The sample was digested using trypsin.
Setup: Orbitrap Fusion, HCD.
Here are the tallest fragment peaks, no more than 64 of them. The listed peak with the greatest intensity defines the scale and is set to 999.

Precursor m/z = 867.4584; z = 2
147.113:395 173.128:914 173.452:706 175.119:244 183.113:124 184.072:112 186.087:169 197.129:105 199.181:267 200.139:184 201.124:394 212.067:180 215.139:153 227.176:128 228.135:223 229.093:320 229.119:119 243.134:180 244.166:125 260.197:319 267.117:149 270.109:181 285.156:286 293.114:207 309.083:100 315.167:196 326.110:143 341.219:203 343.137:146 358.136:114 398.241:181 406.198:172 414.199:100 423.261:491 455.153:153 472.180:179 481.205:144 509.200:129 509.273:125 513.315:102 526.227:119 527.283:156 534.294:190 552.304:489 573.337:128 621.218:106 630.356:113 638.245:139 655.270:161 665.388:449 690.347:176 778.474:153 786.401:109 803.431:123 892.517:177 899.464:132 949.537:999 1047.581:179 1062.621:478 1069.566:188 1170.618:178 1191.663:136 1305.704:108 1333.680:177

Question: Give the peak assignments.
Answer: 147.11 y1 +K; 260.20 y2 +L; 423.26 y3 +Y; 552.30 y4 +E; 665.39 y5 +I; 778.47 y6 +I; 892.52 y7 +N; 949.54 y8 +G; 1062.62 y9 +I; 1191.66 y10 +E; 1305.70 y11 +N; 201.12 b2 +SL; 315.17 b3 +N; 534.29 y4-H2O; 183.11 b2-H2O; 526.23 b5-NH3; 655.27 b6-NH3; 173.13 a2; 199.18 int II-CO; 200.14 int LN-CO; 215.14 int EI-CO; 227.18 int II; 228.14 int LN; 229.09 int NN; 243.13 int EI; 285.16 int IGN; 293.11 int EY; 341.22 int NII; 343.14 int NNN; 358.14 int NNE; 398.24 int IGNI; 406.20 int IEY; 414.20 int NEIG; 472.18 int NNNE

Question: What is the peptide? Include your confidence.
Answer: SLNNNEIGNIIEYLK 0.99

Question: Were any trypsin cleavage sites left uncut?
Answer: None.

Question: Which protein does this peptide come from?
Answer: Divergent AAA domain protein (HMPREF0397_1931, D5RFE6), residues 2 to 16.

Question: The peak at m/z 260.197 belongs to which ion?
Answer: m/z 260.197 is y2: the last 2 residues (LK), charge 1+.

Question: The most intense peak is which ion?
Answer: m/z 949.537 represents y8, namely the last 8 residues (GNIIEYLK), charge 1+.